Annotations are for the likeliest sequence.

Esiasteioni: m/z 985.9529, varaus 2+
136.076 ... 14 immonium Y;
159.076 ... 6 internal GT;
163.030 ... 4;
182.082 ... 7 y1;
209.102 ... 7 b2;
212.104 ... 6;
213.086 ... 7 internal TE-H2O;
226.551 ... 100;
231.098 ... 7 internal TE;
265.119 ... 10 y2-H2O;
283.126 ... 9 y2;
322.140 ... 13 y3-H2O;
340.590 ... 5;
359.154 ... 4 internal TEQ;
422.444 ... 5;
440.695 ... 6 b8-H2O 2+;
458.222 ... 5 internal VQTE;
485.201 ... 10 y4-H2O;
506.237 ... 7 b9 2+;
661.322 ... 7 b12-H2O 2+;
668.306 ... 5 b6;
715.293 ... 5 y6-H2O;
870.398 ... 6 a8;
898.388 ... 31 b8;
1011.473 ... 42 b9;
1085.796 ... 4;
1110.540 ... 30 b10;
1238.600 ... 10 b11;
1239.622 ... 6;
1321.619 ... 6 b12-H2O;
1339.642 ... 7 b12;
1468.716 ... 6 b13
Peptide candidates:
#1 HATEQTTEIVQTEYGTY - 99%
Modified residues: none | Elemental formula: C85H127N21O33 | Intensity explained: 67% | Bonds covered: 10 of 16 | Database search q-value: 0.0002 | Precursor neutral mass: 1969.891 Da | Order not shown by the fragments: H1-A2, T3-T6, T7-E8, Y14-G15

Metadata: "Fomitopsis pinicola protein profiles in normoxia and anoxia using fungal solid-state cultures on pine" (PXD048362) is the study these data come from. Derived from Fomitopsis pinicola. The protein sample was treated with trypsin for digestion. Source instrument: Orbitrap Exploris 480.